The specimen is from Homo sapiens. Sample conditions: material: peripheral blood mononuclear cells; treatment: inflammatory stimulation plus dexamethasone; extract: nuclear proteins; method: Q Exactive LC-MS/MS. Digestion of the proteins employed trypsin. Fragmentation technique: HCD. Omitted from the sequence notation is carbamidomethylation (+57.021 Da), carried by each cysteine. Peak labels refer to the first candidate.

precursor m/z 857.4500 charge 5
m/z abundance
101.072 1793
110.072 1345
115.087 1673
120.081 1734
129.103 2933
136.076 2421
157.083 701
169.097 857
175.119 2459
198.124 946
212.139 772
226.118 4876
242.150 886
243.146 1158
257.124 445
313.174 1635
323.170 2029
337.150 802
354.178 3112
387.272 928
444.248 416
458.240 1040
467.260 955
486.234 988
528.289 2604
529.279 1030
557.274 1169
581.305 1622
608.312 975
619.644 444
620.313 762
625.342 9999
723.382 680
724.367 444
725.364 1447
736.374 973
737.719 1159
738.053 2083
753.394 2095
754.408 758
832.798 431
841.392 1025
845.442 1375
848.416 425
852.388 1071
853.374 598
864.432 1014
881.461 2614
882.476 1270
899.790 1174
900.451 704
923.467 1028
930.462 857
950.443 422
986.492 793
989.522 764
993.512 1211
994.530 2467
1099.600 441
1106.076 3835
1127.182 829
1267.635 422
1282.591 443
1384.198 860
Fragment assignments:
y1+ +R	175.12
y4+ +PQQ	528.29
y5+ +P	625.34
y5++	313.17
y6+ +Q	753.39
y7+ +Q	881.46
b4+	444.25
b5+ +H	581.31
b17++	993.51
b19++ +PQ	1106.08
b19+++	737.72
b24++	1384.20
y5-NH3+	608.31
y6-NH3+	736.37
y7-NH3+	864.43
internal AP	169.10
internal QP-CO	198.12
internal QP	226.12
internal LQ	242.15
internal QQ	257.12
internal PQP	323.17
internal QPQ	354.18
internal PLQQ	467.26
internal PPQY	486.23
internal PPQYA	557.27
internal PQQLQQ	723.38
immonium Q	101.07
immonium H	110.07
immonium Y	136.08
b19+++ M+1	738.05
Rank 1: KLSDHPPTLPLQQHQHQPQPPQYAPAPQQLQQPPQQR selected as M+1 (fairly high, 90%)
PTMs: none; Chemical formula: C190H293N59O55; Matched intensity: 64%; Bond coverage: 10 of 36; Source protein: GRB2-related adapter protein 2 (GRAP2, O75791); Neutral mass: 4282.214 Da (M+1 peak)